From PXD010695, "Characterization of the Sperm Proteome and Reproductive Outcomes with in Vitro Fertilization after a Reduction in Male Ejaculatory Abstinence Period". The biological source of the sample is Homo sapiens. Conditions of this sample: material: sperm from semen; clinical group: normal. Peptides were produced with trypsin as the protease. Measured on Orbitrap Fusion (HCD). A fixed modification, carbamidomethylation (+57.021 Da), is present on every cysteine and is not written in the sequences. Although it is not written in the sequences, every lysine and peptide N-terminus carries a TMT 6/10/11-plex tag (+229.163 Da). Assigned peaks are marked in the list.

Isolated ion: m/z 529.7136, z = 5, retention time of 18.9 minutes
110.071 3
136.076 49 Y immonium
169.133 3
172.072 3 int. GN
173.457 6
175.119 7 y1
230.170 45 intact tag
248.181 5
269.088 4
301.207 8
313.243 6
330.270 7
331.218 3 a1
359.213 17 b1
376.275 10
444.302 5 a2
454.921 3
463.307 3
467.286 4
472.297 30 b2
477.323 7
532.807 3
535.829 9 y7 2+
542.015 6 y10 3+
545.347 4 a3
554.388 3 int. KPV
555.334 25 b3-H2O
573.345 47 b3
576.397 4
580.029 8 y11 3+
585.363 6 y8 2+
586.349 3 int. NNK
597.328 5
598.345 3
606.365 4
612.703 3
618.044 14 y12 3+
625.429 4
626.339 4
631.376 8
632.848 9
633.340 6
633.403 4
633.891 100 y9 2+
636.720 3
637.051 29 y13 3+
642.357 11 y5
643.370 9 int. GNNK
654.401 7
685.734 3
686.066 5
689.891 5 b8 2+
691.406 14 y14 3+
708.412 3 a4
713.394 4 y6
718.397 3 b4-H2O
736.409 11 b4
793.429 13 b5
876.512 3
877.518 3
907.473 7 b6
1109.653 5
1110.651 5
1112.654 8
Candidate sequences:
1) EITYGNNKPVKAPLQER - 99%
Mods: only the fixed ones; Calculated monoisotopic mass: 2643.5317 Da; Explained intensity: 75%; Protein match: Acrosin (ACR, P10323); Protein positions: 107-123; Organism: Homo sapiens